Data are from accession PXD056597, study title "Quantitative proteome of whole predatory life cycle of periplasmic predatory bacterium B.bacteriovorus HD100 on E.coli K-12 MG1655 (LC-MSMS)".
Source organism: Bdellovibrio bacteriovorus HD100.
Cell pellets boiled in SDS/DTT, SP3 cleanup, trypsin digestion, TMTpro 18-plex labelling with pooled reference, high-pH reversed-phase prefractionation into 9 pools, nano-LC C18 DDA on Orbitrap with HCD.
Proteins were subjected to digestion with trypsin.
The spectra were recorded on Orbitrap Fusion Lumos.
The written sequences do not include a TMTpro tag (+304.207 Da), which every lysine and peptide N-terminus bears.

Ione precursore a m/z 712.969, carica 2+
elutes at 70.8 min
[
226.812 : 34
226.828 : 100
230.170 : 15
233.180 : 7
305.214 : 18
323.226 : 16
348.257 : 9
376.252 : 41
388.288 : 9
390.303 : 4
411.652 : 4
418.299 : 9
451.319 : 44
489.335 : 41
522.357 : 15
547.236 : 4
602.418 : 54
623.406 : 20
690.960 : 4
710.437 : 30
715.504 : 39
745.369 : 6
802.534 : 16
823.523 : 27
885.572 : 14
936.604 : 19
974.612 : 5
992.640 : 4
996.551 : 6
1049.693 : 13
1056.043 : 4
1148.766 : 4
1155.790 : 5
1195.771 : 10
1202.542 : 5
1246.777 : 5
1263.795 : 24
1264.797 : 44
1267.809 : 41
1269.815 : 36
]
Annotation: 602.418 b3+; 451.319 y1+; 489.335 b2+; 376.252 b1+; 715.504 b4+; 710.437 y4+; 823.523 y5+; 623.406 y3+; 936.604 y6+; 305.214 intact tag; 802.534 b5+; 522.357 y2+; 885.572 b6-H2O+; 1049.693 y7+; 348.257 a1+; 974.612 b7+
What it could be: {"ALLLSTAK": 0.99}
PTMs: only the fixed ones; Calculated mass: 1423.9259 Da; Backbone bonds with an ion: 7 of 7; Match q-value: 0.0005; From protein: Major facilitator family transporter (Bd0693, Q6MPZ5); Residues: 195-202; Residues the ladder does not order: none